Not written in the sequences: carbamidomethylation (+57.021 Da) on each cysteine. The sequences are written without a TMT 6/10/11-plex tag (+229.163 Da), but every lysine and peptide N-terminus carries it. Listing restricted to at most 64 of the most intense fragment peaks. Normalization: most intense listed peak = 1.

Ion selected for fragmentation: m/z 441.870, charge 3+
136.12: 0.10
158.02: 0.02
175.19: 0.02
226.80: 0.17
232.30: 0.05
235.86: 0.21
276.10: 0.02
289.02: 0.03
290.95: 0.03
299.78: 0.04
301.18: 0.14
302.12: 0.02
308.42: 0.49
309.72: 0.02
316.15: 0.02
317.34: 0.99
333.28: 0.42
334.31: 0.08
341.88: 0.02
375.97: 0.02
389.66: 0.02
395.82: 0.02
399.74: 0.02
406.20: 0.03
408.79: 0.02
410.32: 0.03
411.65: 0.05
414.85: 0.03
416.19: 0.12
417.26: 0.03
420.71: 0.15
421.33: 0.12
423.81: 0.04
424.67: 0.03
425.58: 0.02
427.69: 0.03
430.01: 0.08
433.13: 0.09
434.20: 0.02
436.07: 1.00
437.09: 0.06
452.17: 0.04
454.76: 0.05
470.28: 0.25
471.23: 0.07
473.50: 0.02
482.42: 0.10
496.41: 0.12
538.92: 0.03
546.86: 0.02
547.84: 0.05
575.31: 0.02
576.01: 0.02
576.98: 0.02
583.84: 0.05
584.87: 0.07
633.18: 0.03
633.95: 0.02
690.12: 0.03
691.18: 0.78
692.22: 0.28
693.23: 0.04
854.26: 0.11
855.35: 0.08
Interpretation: GECDYHTGR
Chance of being right: 99%
Chemical formula: C51[13C]4H83N16[15N]O19S
Bonds covered: 5 of 8
Species: Paratrimastix pyriformis
Observed mass: 1322.588 Da
Annotation:
136.12,Y immonium
226.80,y4-H2O++
235.86,y4++
317.34,y5++
333.28,y3
416.19,b2
417.26,b2 isotope
427.69,b5++
436.07,p-H2O+++
454.76,y7++
470.28,y4
471.23,y4 isotope
496.41,b6++
546.86,b7++
633.18,y5
691.18,b4
692.22,b4 isotope
854.26,b5
855.35,b5 isotope

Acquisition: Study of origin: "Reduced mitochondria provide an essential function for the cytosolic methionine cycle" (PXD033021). Sample organism: Paratrimastix pyriformis. Sample details: material: cells; tmt channels: differential centrifugation subcellular fractions (LOPIT). Proteins were subjected to digestion with trypsin. The peptide ions were fragmented by CID; the mass spectrometer was Orbitrap Fusion. Fragments were measured at unit resolution, so match them within 0.5 m/z.